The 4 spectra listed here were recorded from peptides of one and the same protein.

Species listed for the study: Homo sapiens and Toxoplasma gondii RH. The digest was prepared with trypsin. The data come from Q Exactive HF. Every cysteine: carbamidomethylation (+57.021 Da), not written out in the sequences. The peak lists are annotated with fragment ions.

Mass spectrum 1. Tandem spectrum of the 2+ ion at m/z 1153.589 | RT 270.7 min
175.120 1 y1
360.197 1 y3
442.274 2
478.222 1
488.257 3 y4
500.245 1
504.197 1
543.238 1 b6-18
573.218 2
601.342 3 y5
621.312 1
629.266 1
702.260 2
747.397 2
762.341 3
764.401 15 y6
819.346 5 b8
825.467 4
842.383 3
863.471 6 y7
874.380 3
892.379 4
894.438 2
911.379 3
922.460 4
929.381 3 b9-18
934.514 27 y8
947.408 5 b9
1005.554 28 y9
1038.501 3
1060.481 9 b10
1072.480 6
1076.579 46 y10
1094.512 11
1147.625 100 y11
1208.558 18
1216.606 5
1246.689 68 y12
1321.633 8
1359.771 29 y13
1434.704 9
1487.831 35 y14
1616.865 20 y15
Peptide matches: {"VSTSDAEEQLVAAAAVYIQQGR": 0.99}

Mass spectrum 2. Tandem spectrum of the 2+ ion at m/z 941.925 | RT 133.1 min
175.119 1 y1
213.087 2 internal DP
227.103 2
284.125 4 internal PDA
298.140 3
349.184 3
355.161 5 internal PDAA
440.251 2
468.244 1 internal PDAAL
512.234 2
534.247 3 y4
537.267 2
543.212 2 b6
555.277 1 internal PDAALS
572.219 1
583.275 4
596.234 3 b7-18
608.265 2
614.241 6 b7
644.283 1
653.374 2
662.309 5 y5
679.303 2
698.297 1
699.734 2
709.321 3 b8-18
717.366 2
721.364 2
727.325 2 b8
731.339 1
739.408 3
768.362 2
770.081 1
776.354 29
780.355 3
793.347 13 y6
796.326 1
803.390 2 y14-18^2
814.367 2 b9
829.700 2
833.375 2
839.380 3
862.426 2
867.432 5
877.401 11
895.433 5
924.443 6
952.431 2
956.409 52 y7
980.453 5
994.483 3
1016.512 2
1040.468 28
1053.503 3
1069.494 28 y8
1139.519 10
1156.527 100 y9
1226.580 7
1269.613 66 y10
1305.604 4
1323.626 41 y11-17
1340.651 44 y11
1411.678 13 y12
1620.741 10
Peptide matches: {"GSDPDAALSIYMQCAQR": 0.99}

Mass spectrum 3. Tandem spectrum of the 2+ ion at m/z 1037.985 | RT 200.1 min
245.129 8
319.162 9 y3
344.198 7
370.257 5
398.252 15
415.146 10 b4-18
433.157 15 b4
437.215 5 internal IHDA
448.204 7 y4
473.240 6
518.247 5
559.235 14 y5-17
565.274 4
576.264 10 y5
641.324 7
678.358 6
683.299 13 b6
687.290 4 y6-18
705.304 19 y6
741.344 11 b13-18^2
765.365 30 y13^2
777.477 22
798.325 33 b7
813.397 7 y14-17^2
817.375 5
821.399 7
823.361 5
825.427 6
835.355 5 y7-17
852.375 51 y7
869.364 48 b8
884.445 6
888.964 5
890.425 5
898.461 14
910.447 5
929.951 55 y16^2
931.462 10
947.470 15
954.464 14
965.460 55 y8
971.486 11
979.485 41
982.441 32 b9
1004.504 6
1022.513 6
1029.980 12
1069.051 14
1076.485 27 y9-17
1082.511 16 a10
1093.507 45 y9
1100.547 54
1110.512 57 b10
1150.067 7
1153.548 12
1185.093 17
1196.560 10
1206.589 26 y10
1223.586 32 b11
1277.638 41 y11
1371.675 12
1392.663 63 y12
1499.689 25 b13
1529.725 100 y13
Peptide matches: {"SEDTIHDAIQIFEQEGDK": 0.99}

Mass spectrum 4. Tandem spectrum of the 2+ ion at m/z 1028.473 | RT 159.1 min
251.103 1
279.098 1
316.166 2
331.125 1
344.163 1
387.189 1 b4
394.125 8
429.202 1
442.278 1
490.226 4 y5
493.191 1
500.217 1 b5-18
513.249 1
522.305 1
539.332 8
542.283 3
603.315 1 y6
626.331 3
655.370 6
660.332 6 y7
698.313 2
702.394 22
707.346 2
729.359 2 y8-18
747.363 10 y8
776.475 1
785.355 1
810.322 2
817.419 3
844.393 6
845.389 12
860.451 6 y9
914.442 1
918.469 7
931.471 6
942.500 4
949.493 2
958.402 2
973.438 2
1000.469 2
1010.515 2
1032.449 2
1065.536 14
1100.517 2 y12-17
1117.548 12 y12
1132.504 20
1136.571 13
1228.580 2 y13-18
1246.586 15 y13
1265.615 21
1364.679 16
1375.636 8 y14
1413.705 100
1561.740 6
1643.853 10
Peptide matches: {"SVAEMYEEGEALSGLGNDGK": 0.90}

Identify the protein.
Alpha-soluble NSF attachment protein, putative (BN1205_071080, B9PQH9, Toxoplasma gondii).

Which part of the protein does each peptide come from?
GSDPDAALSIYMQCAQR (44-60), VSTSDAEEQLVAAAAVYIQQGR (104-125), SVAEMYEEGEALSGLGNDGK (135-154), SEDTIHDAIQIFEQEGDK (194-211).

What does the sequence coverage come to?
Residues covered: 77; residues in the protein: 329; coverage: 23%.